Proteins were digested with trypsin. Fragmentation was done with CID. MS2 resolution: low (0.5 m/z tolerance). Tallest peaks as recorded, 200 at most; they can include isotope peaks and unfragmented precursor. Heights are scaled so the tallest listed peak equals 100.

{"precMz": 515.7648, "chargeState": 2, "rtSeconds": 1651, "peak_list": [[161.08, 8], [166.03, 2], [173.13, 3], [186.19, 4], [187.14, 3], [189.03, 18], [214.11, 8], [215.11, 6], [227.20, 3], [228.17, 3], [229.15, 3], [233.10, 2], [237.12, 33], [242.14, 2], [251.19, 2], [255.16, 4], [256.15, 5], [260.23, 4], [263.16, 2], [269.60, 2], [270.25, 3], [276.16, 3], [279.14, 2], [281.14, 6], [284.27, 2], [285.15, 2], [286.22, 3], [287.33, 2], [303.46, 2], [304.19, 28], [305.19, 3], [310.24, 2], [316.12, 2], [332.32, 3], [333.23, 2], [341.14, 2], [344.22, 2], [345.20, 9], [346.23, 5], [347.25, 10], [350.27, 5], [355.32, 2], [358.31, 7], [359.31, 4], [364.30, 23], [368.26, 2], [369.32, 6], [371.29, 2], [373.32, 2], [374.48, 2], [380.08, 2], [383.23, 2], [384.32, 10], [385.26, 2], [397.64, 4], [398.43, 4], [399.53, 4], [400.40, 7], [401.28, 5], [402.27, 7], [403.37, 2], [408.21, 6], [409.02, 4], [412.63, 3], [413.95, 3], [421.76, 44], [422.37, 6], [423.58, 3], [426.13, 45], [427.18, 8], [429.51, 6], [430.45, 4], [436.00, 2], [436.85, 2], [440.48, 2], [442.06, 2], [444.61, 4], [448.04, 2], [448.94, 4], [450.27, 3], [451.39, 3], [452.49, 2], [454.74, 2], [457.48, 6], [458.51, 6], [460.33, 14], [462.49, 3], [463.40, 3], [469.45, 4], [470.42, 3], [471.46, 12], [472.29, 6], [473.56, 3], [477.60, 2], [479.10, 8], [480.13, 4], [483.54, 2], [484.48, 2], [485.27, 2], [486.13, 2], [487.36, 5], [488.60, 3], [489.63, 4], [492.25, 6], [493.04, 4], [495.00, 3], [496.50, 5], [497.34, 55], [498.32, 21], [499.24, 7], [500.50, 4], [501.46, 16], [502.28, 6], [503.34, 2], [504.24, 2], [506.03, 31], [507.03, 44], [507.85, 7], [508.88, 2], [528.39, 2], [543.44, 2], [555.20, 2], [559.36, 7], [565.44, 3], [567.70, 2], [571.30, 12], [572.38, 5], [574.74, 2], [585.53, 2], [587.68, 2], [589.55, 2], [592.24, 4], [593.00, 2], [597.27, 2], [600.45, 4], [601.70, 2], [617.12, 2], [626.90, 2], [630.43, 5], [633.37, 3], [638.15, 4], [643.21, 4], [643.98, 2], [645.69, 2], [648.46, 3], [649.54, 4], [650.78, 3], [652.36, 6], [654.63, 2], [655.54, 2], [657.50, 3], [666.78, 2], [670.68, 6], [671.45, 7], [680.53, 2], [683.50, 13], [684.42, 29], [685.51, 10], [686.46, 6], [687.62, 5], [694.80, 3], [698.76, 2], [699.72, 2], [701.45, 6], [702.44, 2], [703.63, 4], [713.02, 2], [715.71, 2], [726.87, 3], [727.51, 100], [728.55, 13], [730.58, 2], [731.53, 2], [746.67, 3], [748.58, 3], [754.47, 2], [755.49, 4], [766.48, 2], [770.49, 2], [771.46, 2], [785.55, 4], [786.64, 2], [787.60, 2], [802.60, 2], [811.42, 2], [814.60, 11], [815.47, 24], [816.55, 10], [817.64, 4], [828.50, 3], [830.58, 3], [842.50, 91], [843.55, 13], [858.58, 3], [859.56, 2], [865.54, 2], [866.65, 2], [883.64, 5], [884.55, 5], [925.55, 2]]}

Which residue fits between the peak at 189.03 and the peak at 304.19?
Gap: 115.16 | Match: aspartate (D) | Residue mass: 115.03

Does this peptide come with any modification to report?
No, there is none to report.

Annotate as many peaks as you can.
347.25	y3 +AEK
460.33	y4 +L
559.36	y5 +V
630.43	y6 +A
727.51	y7 +P
364.30	y7++
842.50	y8 +D
421.76	y8++
189.03	b2 +GM
304.19	b3 +D
571.30	b6 +PAV
684.42	b7 +L
755.49	b8 +A
884.55	b9 +E
383.23	b4-H2O
161.08	a2
507.03	p-H2O++
572.38	b6 13C
685.51	b7 13C
728.55	y7 13C
843.55	y8 13C

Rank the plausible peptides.
1) GMDPAVLAEK	99%

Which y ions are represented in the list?
y3, y4, y5, y6, y7 and y8.

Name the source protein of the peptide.
Phenylalanine--tRNA ligase beta subunit (pheT, P17922), residues 16 to 25.